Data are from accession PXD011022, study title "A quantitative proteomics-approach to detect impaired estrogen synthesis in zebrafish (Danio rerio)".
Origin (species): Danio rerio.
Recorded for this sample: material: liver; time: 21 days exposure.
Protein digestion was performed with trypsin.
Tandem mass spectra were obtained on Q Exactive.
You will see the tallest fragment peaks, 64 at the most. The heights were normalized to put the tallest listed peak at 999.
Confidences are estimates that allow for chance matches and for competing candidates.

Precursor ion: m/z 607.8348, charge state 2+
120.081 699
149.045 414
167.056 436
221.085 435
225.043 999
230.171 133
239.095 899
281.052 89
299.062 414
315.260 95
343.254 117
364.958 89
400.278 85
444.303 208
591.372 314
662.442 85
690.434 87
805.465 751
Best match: [+229.1629]-ITFVDFIM, confident, 98%
Modified residues: a TMT 6/10/11-plex tag on the N-terminus
Chemical formula: C56[13C]4H92N9[15N]O14S
Monoisotopic mass: 1213.6620 Da
Precursor mass error: -5.7 ppm
Bond coverage: 5 of 7
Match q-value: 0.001
Neutral mass: 1213.655 Da
Termini: one end was not made by the enzyme
Identified fragments:
805.465 b5
120.081 F immonium
591.372 b3
444.303 b2
230.171 intact tag
343.254 b1
315.260 a1
690.434 b4
662.442 a4